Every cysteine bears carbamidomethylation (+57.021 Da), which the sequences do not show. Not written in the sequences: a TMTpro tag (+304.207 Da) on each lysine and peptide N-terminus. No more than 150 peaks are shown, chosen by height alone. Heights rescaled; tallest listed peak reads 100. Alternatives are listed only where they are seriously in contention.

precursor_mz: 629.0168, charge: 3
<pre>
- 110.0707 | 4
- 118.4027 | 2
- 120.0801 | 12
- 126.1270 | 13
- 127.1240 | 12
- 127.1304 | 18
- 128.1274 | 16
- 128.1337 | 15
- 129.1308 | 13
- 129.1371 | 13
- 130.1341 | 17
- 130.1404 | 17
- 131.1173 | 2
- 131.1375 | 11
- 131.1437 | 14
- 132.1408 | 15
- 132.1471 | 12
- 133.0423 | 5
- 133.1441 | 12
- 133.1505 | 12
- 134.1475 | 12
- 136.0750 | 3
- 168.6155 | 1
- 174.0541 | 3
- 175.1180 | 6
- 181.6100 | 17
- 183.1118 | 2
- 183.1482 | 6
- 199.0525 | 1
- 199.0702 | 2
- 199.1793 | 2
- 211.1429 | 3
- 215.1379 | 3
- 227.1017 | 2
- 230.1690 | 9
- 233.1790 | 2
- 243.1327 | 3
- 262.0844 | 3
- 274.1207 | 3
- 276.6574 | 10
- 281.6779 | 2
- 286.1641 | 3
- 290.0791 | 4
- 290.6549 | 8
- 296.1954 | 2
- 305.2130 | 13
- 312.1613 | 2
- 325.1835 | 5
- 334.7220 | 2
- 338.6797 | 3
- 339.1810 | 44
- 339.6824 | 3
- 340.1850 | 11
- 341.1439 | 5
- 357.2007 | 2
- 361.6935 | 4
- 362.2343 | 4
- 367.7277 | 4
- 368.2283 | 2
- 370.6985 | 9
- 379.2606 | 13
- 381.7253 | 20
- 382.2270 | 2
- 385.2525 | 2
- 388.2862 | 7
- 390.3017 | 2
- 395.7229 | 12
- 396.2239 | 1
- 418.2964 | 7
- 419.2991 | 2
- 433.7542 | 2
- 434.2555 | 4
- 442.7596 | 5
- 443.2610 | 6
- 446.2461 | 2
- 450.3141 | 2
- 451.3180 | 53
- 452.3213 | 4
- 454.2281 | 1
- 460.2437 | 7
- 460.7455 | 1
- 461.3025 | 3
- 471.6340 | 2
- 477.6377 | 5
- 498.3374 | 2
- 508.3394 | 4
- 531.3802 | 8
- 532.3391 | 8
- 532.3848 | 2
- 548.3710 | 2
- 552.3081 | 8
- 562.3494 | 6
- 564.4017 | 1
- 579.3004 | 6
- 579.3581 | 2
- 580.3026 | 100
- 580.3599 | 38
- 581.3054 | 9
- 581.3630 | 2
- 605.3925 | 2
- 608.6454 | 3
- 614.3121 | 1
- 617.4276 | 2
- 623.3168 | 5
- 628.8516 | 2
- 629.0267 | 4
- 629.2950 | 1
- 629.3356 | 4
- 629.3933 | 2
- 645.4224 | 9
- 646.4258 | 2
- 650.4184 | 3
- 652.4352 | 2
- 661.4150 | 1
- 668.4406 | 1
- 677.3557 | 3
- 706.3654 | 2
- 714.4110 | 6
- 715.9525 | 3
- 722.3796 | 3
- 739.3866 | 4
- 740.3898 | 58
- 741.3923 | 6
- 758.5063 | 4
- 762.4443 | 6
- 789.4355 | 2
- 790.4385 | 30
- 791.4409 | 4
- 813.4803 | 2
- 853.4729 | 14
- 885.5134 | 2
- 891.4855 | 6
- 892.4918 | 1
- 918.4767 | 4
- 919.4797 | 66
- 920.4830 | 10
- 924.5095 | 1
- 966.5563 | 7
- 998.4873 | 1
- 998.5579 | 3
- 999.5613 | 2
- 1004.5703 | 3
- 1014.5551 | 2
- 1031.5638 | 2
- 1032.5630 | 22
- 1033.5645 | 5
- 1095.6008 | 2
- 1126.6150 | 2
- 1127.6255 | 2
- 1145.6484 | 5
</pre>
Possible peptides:
- GW[+31.9898]PLELLCEK, probability 60%
- GW[+31.9898]PLELICEK, probability 30%
Measured neutral mass: 1884.029 Da
Peak labels for the leading candidate:
580.3026	b2
919.4797	b5
740.3898	y3
451.3180	y1
580.3599	y2
790.4385	b4
1032.5630	b6
127.1304	reporter ion
130.1404	reporter ion
130.1341	reporter ion
128.1274	reporter ion
128.1337	reporter ion
132.1408	reporter ion
131.1437	reporter ion
853.4729	y4
305.2130	whole tag
126.1270	reporter ion
129.1308	reporter ion
129.1371	reporter ion
133.1505	reporter ion
132.1471	reporter ion
127.1240	reporter ion
134.1475	reporter ion
133.1441	reporter ion
340.1850	internal PLE
131.1375	reporter ion
920.4830	b5+i
370.6985	y3(2+)
581.3054	b2+i
552.3081	a2
966.5563	y5
762.4443	a4
183.1482	internal PL-CO
891.4855	a5
741.3923	y3+i
562.3494	y2-H2O
133.0423	imm(C(cam))
1145.6484	b7
1033.5645	b6+i
452.3213	y1+i
791.4409	b4+i
361.6935	y3-H2O(2+)
362.2343	b1
290.0791	internal CE
215.1379	internal LE-CO
211.1429	internal PL
262.0844	internal CE-CO
722.3796	y3-H2O
274.1207	internal LC
677.3557	b3
1004.5703	a6
243.1327	internal LE
581.3630	y2+i
1095.6008	y6
1014.5551	b6-H2O
281.6779	y2-H2O(2+)
892.4918	a5+i

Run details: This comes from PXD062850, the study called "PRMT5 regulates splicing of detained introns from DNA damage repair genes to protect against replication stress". Source organism: Homo sapiens. The sample: material: Merkel cell carcinoma cells. Proteolytic enzyme: trypsin. Fragmentation was carried out by HCD, with Orbitrap Eclipse as the instrument.